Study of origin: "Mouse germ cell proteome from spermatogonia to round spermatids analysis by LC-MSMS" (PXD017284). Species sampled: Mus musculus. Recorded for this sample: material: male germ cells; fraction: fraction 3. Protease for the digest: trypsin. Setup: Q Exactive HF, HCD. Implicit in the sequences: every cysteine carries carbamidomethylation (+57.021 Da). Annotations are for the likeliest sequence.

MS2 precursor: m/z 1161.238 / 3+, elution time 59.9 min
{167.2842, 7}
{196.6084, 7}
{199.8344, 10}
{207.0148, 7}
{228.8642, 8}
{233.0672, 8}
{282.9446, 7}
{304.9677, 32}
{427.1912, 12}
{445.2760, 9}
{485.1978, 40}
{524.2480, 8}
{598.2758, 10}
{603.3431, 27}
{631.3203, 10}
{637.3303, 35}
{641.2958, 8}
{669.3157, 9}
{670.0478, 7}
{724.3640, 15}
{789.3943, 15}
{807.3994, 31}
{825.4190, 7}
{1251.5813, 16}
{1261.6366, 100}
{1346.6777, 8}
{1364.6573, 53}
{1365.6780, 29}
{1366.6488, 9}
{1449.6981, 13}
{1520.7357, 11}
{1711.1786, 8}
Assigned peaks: internal PGSGQ (427.1912); y4 (445.2760); internal PGTND (485.1978); b5 (524.2480); y6 (603.3431); y14++ (631.3203); b6 (637.3303); b7 (724.3640); b8-H2O (807.3994); b8 (825.4190); b13 (1251.5813); y14 (1261.6366); b14-H2O (1346.6777); b14 (1364.6573); y16 (1449.6981); y17 (1520.7357)
Possible identities:
1. DVHTALSTPGSGQLPGTNDLASTPGSGSSSVSAGLQK: 0.90
Modified residues: none
Elemental formula: C144H237N43O57
Explained intensity: 69%
Cleavages seen: 11 of 36
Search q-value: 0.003
Order not fixed by the main ion series: D1-A5, P9-Q13, P15-L20, S22-T23, P24-V31, S32-A33, G34-K37